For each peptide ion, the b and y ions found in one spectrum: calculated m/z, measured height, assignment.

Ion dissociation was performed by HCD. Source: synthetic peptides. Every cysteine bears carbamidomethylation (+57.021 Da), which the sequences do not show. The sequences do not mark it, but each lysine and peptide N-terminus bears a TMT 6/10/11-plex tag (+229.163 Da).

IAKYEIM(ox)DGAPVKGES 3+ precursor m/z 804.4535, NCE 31
845.493   100 y_6
783.934   91 b_10^2
719.904   90 b_8^2
532.331   79 b_5^2
973.552   64 y_8
748.440   56 y_5
588.873   52 b_6^2
423.250   32 y_6^2
662.391   25 b_7^2
649.372   22 y_4
343.254   20 b_1
1088.578   15 y_9
386.278   13 b_3^2
467.810   12 b_4^2
1035.053   10 y_15^2
916.530   9 y_7
414.291   5 b_2
881.994   5 b_12^2
1063.655   5 b_5
1235.614   4 y_10
458.769   3 y_7^2
832.460   3 b_11^2
1176.739   3 b_6
1566.860   3 b_10
934.613   2 b_4
999.535   2 y_14^2
1348.698   2 y_11

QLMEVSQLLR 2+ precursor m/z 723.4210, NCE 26
358.229   100 b_1
1088.613   92 y_9
715.446   90 y_6
175.119   71 y_1
975.529   64 y_8
731.396   60 b_4
471.313   56 b_2
1271.723   54 b_9
1045.555   44 b_7
830.464   43 b_5
1158.639   42 b_8
844.489   32 y_7
602.353   31 b_3
917.496   23 b_6
616.378   19 y_5
288.203   8 y_2
401.287   7 y_3

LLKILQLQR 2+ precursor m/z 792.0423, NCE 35
175.119   100 y_1
343.254   97 b_1
456.338   54 b_2
704.986   52 b_8^2
584.415   51 b_6^2
640.957   32 b_7^2
620.919   30 y_8^2
770.488   30 y_6
813.596   28 b_3
1408.966   24 b_8
1240.830   22 y_8
657.404   20 y_5
520.386   19 b_5^2
1127.746   16 y_7
416.262   15 y_3
463.844   14 b_4^2
303.178   13 y_2
544.320   13 y_4
1039.764   13 b_5
926.680   12 b_4
1167.823   12 b_6
1280.907   9 b_7
564.377   5 y_7^2

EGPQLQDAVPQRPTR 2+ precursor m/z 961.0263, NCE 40
997.515   100 b_7
359.213   62 b_1
641.346   46 b_4
754.430   38 y_6
882.488   37 b_6
416.234   33 b_2
1068.552   33 b_8
1167.623   33 y_10
924.537   32 y_8
373.219   25 y_3
175.119   23 y_1
781.924   17 y_14^2
462.772   7 y_8^2
513.287   7 b_3
753.413   6 y_13^2
774.920   6 b_12^2
853.500   5 y_7
1280.707   5 y_11
529.320   3 y_4
873.970   3 b_14^2

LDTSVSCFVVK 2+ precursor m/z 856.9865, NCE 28
376.276   100 y_1
458.281   93 b_2
475.344   53 y_2
343.254   35 b_1
745.429   30 b_5
968.544   27 y_6
1255.692   21 y_9
559.329   18 b_3
574.413   18 y_3
646.361   18 b_4
1238.629   15 b_9
832.461   13 b_6
1337.697   13 b_10
721.481   12 y_4
881.512   10 y_5
1370.719   9 y_10
992.492   8 b_7
1139.560   8 b_8
1154.644   7 y_8
1067.612   6 y_7
628.350   1 y_9^2

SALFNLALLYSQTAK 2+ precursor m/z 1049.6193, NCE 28
926.514   100 y_6
1059.640   91 b_8
763.451   77 y_5
1039.599   74 y_7
946.556   72 b_7
875.519   70 b_6
1172.724   62 b_9
376.276   56 y_1
1223.720   56 y_9
1152.683   54 y_8
501.323   52 b_3
648.392   50 b_4
762.435   50 b_5
548.361   38 y_3
388.239   35 b_2
1336.804   34 y_10
447.313   32 y_2
1335.787   30 b_10
1450.847   30 y_11
1597.915   30 y_12
676.419   23 y_4
317.202   12 b_1

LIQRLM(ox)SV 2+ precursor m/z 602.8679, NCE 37
343.254   100 b_1
456.338   95 b_2
370.753   87 b_4^2
205.118   53 y_2
584.397   45 b_3
427.295   25 b_5^2
862.482   19 y_7
500.812   15 b_6^2
544.328   13 b_7^2
118.086   12 y_1
749.397   12 y_6
352.154   11 y_3
740.498   7 b_4
853.582   5 b_5

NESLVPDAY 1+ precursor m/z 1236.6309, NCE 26
772.440   100 b_5
673.372   35 b_4
984.520   18 b_7
1055.557   7 b_8
560.288   6 b_3
473.256   4 b_2
465.198   2 y_4
344.213   1 b_1

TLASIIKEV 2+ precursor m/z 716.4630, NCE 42
602.371   100 b_4
331.218   93 b_1
515.339   68 b_3
715.455   64 b_5
444.302   62 b_2
604.387   57 y_3
717.471   42 y_4
828.539   39 b_6
593.402   24 b_7^2
917.587   23 y_6
657.924   21 b_8^2
988.624   21 y_7
1101.708   13 y_8
830.555   11 y_5

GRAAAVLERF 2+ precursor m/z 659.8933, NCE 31
577.354   100 b_9^2
997.599   65 b_8
322.187   39 y_2
876.494   29 y_8
499.303   18 b_8^2
443.293   12 b_2
868.557   12 b_7
434.782   9 b_7^2
755.473   8 b_6
805.457   8 y_7
166.086   7 y_1
656.404   6 b_5
734.420   5 y_6
378.240   4 b_6^2
451.230   3 y_3

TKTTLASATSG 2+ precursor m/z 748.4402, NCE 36
581.366   100 b_7^2
537.850   66 b_6^2
616.884   55 b_8^2
502.331   41 b_5^2
667.408   31 b_9^2
163.071   11 y_2
264.119   8 y_3
1003.655   6 b_5
1074.692   6 b_6
710.924   5 b_10^2
1161.724   5 b_7
890.571   4 b_4
331.218   3 b_1
1232.761   3 b_8
688.476   2 b_2
789.523   2 b_3